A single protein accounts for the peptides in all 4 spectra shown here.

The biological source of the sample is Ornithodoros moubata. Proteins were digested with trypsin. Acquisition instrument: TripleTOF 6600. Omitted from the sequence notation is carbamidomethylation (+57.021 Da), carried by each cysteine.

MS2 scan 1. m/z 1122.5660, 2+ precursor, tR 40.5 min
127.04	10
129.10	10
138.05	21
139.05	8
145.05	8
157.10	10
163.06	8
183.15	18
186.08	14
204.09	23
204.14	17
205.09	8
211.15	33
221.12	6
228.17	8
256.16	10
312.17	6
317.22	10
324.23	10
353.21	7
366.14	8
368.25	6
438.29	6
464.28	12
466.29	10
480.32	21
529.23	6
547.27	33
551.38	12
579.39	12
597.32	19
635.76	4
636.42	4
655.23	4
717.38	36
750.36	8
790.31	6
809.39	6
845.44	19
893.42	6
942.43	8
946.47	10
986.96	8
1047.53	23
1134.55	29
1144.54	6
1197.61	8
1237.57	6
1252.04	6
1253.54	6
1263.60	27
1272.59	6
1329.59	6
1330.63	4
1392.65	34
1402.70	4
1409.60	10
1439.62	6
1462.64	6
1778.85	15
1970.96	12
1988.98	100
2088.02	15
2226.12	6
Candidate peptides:
1. GVVPLLGTDEESTTQGLDDLGK - 99%
Assignments:
  129.10 a2
  157.10 b2
  204.14 y2
  228.17 a3
  317.22 y3
  324.23 PLL internal
  353.21 b4
  547.27 y5
  579.39 b6
  636.42 b7
  717.38 y7
  845.44 y8
  946.47 y9
  1047.53 y10
  1134.55 y11
  1197.61 b12
  1263.60 y12
  1392.65 y13
  1778.85 y17
  1970.96 y19-H2O
  1988.98 y19
  2088.02 y20

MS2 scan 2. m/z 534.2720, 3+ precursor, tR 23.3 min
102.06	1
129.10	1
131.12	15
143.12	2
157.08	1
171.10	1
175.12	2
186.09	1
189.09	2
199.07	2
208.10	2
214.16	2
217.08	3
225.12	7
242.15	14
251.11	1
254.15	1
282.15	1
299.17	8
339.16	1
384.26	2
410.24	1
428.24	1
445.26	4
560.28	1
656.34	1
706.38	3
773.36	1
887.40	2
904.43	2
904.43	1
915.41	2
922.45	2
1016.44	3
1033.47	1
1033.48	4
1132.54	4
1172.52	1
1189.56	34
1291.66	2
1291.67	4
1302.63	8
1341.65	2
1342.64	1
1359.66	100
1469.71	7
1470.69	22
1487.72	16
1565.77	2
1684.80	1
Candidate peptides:
1. LQGIGVENTEDNRR - 99%
Assignments:
  102.06 immonium E
  175.12 y1
  186.09 QG internal
  214.16 a2
  225.12 b2-NH3
  242.15 b2
  282.15 b3-NH3
  299.17 b3
  428.24 y3-NH3
  445.26 y3
  560.28 y4
  773.36 y6-NH3
  887.40 y7-NH3
  904.43 y7
  1016.44 y8-NH3
  1033.47 y8
  1132.54 y9
  1172.52 y10-NH3
  1189.56 y10
  1302.63 y11
  1341.65 y12-H2O
  1342.64 y12-NH3
  1359.66 y12
  1469.71 y13-H2O
  1470.69 y13-NH3
  1487.72 y13

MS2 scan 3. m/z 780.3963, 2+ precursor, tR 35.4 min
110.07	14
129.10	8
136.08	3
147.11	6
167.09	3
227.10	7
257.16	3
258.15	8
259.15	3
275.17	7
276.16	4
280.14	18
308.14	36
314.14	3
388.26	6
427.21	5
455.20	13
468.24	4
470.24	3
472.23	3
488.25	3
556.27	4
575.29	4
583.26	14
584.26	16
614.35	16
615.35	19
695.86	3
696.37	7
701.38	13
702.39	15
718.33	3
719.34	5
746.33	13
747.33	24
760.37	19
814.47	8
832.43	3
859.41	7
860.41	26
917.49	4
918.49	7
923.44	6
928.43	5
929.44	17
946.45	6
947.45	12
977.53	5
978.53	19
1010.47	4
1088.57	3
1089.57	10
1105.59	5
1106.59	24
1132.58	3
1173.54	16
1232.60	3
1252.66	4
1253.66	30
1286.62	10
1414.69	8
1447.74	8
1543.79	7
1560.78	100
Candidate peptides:
1. [Acetyl]-AGHFQYLSPELQK - 99%
Assignments:
  110.07 immonium H
  129.10 y1-H2O
  136.08 immonium Y
  147.11 y1
  257.16 y2-H2O
  258.15 y2-NH3
  275.17 y2
  280.14 a3
  308.14 b3
  314.14 SPE internal
  388.26 y3
  427.21 a4
  455.20 b4
  583.26 b5
  614.35 y5
  701.38 y6
  718.33 a6
  746.33 b6
  814.47 y7
  859.41 b7
  928.43 b8-H2O
  946.45 b8
  977.53 y8
  1088.57 y9-NH3
  1105.59 y9
  1252.66 y10

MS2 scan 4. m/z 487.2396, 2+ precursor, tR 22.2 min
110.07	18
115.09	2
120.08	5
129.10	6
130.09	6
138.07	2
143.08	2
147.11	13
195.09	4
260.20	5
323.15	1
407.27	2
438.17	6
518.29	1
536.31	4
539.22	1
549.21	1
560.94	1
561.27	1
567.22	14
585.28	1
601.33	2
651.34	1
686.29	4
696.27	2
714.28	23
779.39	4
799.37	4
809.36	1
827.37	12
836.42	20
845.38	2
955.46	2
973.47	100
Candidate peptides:
1. HGQDEFLK - 99%
Assignments:
  110.07 immonium H
  120.08 immonium F
  129.10 y1-H2O
  130.09 y1-NH3
  147.11 y1
  195.09 b2
  260.20 y2
  323.15 b3
  407.27 y3
  438.17 b4
  518.29 y4-H2O
  536.31 y4
  539.22 a5
  549.21 b5-H2O
  567.22 b5
  651.34 y5
  686.29 a6
  696.27 b6-H2O
  714.28 b6
  779.39 y6
  799.37 a7
  809.36 b7-H2O
  827.37 b7
  836.42 y7
  973.47 prec

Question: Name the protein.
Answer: Fructose-bisphosphate aldolase (A0A1Z5LFF1).

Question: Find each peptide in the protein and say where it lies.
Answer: AGHFQYLSPELQK (2-14), LQGIGVENTEDNRR (44-57), GVVPLLGTDEESTTQGLDDLGK (112-133), HGQDEFLK (323-330).

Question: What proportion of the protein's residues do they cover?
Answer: They cover 16% of the protein, 57 of its 364 residues.